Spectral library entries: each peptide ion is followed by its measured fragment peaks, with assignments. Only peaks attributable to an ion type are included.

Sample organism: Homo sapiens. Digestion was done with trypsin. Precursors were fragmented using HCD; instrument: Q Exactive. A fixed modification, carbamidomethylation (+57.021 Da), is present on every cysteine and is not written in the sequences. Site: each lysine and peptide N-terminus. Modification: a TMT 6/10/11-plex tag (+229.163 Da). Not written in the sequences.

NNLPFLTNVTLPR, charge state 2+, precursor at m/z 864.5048
120.081 13 Imm-F
158.092 4 y1-17
175.119 11 y1
216.098 5 int(TN)
217.133 7 int(PF-28)
230.170 67 tag ion
245.128 10 int(PF)
255.145 25 y2-17
272.171 22 y2
297.155 5 int(TNV-18)
315.166 5 int(TNV)
316.218 13 a1
344.213 38 b1
358.212 8 int(LPF)
385.256 8 y3
430.261 35 a2
458.255 100 b2
486.304 7 y4
543.345 50 a3
571.339 69 b3
573.302 5 int(PFLTN)
585.371 6 y5
672.372 8 int(PFLTNV)
699.418 6 y6
787.466 6 a5
800.466 9 y7
815.461 28 b5
855.990 17 parent-17(2+)
913.543 8 y8
928.543 15 b6
1029.591 7 b7
1060.614 8 y9
1143.635 9 b8
1157.666 99 y10
1270.748 12 y11
1384.798 13 y12
Probability: 99%

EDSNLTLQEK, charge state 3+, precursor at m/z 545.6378
230.170 61 tag ion
242.150 4 int(LQ)
308.187 14 y3-18(2+)
331.217 3 a1
359.212 7 b1
376.275 61 y1
474.239 28 b2
487.307 9 y2-18
505.318 50 y2
533.277 3 a3
543.261 6 b3-18
561.272 22 b3
615.364 5 y3-18
616.350 24 y3-17
633.376 40 y3
647.319 20 a4
657.304 5 b4-18
675.314 100 b4
746.461 16 y4
760.403 19 a5
788.398 25 b5
847.507 3 y5
861.454 4 a6
871.435 27 b6-18
889.444 11 b6
Probability: 99%